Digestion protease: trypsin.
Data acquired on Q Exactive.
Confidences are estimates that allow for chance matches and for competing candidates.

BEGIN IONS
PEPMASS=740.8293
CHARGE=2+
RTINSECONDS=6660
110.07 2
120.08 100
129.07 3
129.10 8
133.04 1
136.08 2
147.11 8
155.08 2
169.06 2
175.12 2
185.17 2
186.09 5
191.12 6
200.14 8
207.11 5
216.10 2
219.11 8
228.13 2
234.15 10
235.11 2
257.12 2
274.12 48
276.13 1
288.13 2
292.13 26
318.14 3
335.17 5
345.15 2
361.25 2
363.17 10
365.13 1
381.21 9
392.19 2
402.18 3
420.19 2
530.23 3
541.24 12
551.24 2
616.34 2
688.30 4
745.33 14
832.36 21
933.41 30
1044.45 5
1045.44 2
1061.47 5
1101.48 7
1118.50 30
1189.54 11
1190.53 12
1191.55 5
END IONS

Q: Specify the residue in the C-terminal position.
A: Lysine [K].

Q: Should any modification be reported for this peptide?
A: Yes, the following: carbamidomethylation on C11.

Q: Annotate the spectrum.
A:
immonium F 120.08
int(AG) 129.07
y1-H2O 129.10
immonium C(cam) 133.04
y1 147.11
int(GQ) 186.09
int(FA-CO) 191.12
int(SF-CO) 207.11
int(FA) 219.11
y2 234.15
int(SF) 235.11
int(AGQ) 257.12
b3-H2O 274.12
int(FAG) 276.13
b3 292.13
a4 335.17
b4-H2O 345.15
b4 363.17
int(GFC(+57.02)) 365.13
y3 381.21
a5 392.19
b5-H2O 402.18
b5 420.19
b6-H2O 530.23
y4 541.24
y10-NH3^2 551.24
y5 688.30
y6 745.33
y7 832.36
y8 933.41
y9-NH3 1044.45
y9 1061.47
y10-NH3 1101.48
y10 1118.50
y11 1189.54
y11 M+1 1190.53

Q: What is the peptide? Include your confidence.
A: GSFAGQTSGFC(+57.02)FSK (99%)

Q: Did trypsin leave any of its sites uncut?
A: None present.

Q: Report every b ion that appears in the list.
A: b3, b4 and b5.

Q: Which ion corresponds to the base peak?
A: It is immonium F at m/z 120.08: the immonium ion of phenylalanine.

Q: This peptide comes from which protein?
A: Uncharacterized protein (THAPSDRAFT_8028, B8C872, Thalassiosira pseudonana), residues 71 to 84.